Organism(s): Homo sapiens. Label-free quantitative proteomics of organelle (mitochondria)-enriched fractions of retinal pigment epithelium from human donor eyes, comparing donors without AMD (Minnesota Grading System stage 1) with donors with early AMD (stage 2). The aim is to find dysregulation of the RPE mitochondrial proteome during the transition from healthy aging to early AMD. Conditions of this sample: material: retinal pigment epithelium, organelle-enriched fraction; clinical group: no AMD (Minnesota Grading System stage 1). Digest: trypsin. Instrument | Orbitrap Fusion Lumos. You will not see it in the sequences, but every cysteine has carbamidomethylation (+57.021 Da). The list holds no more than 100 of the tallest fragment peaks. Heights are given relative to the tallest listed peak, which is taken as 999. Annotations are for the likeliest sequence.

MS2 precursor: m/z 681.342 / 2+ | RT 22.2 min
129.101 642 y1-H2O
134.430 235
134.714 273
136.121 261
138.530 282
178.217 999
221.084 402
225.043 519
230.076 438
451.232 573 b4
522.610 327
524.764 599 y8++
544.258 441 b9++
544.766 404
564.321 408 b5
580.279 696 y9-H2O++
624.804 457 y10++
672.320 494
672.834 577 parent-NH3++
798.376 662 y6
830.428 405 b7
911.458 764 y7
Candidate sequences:
- LAEHIEHEQQK (confident)
Modifications: none
Share of listed intensity explained: 57%
Backbone bonds with an ion: 6 of 10
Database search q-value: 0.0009
Organism: Homo sapiens
Observed mass: 1360.669 Da